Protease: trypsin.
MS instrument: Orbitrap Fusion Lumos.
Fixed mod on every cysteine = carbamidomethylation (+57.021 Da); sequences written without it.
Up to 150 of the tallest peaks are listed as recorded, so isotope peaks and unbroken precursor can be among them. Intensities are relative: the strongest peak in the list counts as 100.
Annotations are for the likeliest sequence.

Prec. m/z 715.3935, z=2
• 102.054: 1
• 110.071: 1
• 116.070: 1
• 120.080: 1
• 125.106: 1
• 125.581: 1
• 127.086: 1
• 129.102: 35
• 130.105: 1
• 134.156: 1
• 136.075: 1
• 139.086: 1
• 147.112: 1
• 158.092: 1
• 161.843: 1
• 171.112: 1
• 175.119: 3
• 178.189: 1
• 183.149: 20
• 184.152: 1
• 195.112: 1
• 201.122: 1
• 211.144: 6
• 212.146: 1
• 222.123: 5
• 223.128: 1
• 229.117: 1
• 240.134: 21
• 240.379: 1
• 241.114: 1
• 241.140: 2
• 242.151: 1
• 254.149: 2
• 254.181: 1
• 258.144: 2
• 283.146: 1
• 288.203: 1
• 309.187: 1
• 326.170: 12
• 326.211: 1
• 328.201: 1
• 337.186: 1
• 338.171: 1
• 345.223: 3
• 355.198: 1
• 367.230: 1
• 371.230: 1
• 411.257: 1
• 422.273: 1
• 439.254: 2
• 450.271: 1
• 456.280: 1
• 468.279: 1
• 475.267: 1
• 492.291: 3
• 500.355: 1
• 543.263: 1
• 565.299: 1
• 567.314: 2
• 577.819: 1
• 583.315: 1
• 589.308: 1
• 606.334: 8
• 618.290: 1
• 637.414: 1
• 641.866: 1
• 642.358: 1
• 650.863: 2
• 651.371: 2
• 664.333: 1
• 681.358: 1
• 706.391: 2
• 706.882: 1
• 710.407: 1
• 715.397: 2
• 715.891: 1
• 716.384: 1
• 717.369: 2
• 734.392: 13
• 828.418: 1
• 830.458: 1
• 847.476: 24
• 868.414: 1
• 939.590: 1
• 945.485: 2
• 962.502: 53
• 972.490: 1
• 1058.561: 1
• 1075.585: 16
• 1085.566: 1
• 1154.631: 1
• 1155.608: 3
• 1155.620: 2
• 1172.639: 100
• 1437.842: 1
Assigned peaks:
ion	m/z
y_10	1172.639
y_8	962.502
y_7	847.476
b_2-H2O	240.134
internal PI-CO	183.149
y_9	1075.585
y_6	734.392
internal PID	326.170
y_5	606.334
internal PI	211.144
y_1	175.119
y_4	492.291
y_3	345.223
precursor-H2O++	706.391
internal PIDL	439.254
y_10-NH3	1155.620
internal PIDLQ	567.314
b_2	258.144
y_6-NH3	717.369
b_2-H2O isotope	241.140
y_5-NH3	589.308
internal PI-CO isotope	184.152
precursor-NH3++	706.882
b_9	1085.566
b_3-H2O	337.186
b_4-H2O	450.271
b_4	468.279
y_11-NH3++	642.358
y_10-H2O++	577.819
y_10-H2O	1154.631
b_5-H2O	565.299
y_4-NH3	475.267
b_3	355.198
b_3-NH3	338.171
y_2	288.203
y_11-H2O++	641.866
y_9-NH3	1058.561
internal ID-CO	201.122
internal PIDLQN	681.358
internal ID	229.117
internal PI isotope	212.146
Imm-F	120.080
y_3-NH3	328.201
a_1	102.054
y_1-NH3	158.092
internal GL	171.112
internal LQ	242.151
Ranking: {"EKPIDLQNFGLR": "99%"}
Molecular formula: C64H104N18O19
Matched intensity: 81%
Bonds covered: 10 of 11
Precursor neutral mass: 1428.772 Da